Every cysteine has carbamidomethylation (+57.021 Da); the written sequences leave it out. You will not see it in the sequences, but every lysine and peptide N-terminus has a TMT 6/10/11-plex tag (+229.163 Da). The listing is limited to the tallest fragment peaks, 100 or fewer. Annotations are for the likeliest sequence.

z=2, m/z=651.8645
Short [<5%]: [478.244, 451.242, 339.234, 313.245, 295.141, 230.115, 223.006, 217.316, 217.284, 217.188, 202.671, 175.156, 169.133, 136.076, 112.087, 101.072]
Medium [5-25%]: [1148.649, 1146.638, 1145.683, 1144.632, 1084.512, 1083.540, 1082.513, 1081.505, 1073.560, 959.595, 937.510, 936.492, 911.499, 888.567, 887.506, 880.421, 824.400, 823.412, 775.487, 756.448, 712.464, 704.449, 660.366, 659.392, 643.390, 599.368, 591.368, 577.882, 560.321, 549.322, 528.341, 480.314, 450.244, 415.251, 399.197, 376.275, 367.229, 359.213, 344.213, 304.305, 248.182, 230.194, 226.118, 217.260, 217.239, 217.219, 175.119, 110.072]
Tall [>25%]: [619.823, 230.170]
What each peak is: 175.12 = y1 +R, 823.41 = y7, 936.49 = y8 +I, 367.23 = b1 +H, 480.31 = b2 +I, 887.51 = b5 +YLM, 399.20 = y4-NH3, 339.23 = a1, 110.07 = Imm-H, 112.09 = Imm-R-NH3, 136.08 = Imm-Y, 230.17 = tag ion
Top candidate: HIYLMPSGR
Confidence in the match: very high, 98%
PTMs: only the fixed ones
Chemical formula: C56[13C]4H96N15[15N]O14S
Matched intensity: 23%
Cleavages seen: 4 of 8
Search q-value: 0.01
Taxon: Rattus norvegicus
Stretches of unproven order: Y3-M5, P6-G8
Looks chimeric with: NAIAITNK, charge 2, m/z 651.91; its peaks: 376.28 = y1, 415.25 = b2, 591.37 = y3, 599.37 = b4, 704.45 = y4, 775.49 = y5, 888.57 = y6

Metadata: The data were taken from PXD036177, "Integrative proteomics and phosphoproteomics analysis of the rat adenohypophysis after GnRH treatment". Organism: Rattus norvegicus. Experimental condition: material: adenohypophysis; multiplexed conditions: negative control and GnRH (gonadorelin) treated. Proteins were proteolysed with trypsin. Acquisition details: instrument Q Exactive HF, fragmentation HCD.